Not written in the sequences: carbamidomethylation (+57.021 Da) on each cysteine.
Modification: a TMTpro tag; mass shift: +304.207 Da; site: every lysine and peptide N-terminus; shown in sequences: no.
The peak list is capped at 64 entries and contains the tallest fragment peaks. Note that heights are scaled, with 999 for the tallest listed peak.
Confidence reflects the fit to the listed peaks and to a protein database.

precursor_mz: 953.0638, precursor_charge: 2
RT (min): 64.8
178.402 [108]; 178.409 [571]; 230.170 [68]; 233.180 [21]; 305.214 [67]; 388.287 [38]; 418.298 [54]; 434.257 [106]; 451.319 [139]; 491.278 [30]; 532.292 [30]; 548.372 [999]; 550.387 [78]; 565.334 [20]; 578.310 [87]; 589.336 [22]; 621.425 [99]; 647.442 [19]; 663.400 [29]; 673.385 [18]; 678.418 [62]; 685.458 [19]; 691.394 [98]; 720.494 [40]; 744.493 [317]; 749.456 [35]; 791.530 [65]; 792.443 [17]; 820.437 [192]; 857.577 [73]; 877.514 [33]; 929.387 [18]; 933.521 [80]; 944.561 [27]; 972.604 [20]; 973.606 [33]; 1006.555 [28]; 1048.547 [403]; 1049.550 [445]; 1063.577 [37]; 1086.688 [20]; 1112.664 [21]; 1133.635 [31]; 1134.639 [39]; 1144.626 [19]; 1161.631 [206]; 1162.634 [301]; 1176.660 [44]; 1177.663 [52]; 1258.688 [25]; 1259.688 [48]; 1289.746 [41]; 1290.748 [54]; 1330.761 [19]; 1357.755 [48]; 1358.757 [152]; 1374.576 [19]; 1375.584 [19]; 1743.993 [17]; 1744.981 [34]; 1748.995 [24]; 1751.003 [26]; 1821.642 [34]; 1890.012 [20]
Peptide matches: {"EGSIEIDIPVPK": "99%"}
Modifications: only the fixed ones | Calculated monoisotopic mass: 1904.1116 Da | Precursor mass error: +0.8 ppm | Explained intensity: 59% | Backbone bonds with an ion: 11 of 11 | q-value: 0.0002 | Taxon: Homo sapiens | Neutral mass: 1904.113 Da
Peak assignments:
ion	m/z
y2	548.372
b7 isotope	1049.550
b7	1048.547
y4	744.493
b8	1161.631
b5	820.437
y1	451.319
b1	434.257
b4	691.394
b3	578.310
b6	933.521
y5	857.577
whole tag	305.214
b10	1357.755
a8 isotope	1134.639
a8	1133.635
b2	491.278
a4	663.400
b9	1258.688
y6	972.604
y3	647.442
b4-H2O	673.385
a5	792.443

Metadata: The sample derives from Homo sapiens. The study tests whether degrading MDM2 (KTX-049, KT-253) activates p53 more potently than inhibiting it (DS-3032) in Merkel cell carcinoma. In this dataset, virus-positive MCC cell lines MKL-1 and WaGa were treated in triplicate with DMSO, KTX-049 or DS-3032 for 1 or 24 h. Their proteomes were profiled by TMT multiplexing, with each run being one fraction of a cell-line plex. The digestion used trypsin. Setup: Orbitrap Fusion Lumos, HCD.